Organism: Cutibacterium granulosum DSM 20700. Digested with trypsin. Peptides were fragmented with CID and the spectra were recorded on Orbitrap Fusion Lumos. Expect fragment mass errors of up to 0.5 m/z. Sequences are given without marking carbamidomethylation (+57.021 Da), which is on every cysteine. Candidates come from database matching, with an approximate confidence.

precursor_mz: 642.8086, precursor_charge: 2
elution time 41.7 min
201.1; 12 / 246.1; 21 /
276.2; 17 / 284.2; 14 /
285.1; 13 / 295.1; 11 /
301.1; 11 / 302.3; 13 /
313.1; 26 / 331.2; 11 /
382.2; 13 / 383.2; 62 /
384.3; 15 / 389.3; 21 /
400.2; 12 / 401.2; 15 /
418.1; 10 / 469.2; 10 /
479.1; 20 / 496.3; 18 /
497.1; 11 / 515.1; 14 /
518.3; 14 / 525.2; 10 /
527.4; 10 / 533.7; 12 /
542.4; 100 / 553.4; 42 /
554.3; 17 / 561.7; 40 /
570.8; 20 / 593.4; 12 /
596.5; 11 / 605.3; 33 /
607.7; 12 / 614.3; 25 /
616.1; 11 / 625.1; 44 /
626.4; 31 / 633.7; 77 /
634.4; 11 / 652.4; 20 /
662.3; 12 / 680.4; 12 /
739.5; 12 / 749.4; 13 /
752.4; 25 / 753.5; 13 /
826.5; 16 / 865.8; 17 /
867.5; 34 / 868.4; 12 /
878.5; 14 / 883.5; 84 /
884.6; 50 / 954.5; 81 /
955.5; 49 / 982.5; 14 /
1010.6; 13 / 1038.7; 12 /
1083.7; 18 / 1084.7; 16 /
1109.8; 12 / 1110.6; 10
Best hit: GSSVSDFSELTR 99%
Chemical formula: C53H85N15O22 | Calculated monoisotopic mass: 1283.5994 Da | Precursor mass error: +2.6 ppm | Matched intensity: 37% | Bonds covered: 10 of 11 | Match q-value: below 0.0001 | Protein: Large ribosomal subunit protein uL2 (rplB, U1F6P6) | Protein positions: 15-26 | Observed mass: 1283.603 Da
Ion assignments: y2 (276.2), y3 (389.3), y4 (518.3), y5 (605.3), y6 (752.4), y7 (867.5), y8 (954.5), y9(2+) (527.4), y10(2+) (570.8), y11(2+) (614.3), b4 (331.2), b5 (418.1), b7 (680.4), b4-18 (313.1), b5-18 (400.2), b6-18 (515.1), b7-18 (662.3), b8-18 (749.4), precursor-18(2+) (633.7), y6 iso1 (753.5), y7 iso1 (868.4), y8 iso1 (955.5)